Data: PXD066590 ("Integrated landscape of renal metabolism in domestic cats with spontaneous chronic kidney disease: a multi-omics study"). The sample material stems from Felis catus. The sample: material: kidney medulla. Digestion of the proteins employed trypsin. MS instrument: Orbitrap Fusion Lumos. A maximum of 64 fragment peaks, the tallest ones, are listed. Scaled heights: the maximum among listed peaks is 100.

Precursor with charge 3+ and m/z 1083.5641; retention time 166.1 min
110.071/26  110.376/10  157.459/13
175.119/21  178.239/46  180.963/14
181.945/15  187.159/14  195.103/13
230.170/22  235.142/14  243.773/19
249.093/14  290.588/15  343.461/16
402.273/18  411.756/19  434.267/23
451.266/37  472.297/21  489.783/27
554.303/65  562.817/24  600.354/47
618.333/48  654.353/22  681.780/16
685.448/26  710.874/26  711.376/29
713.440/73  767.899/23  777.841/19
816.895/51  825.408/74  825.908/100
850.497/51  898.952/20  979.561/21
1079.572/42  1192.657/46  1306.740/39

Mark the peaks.
175.119: y1 +R, 451.266: y3 +YI, 1079.572: y9, 1192.657: y10 +L, 472.297: b2 +[TMT6plex]-IE, 600.354: b3 +Q, 713.440: b4 +L, 850.497: b5 +H, 489.783: b6²⁺ +Q, 554.303: b7²⁺ +E, 618.333: b8²⁺ +Q, 710.874: b10²⁺ +AN, 767.899: b11²⁺ +N, 825.408: b12²⁺ +D, 816.895: b12-NH3²⁺, 685.448: a4, 110.071: Imm-H, 230.170: whole tag, 711.376: b10²⁺+i, 825.908: b12²⁺+i

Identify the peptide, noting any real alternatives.
[TMT6plex]-IEQLHQEQANNDFFLLAELLSDYIR
Reliability: very high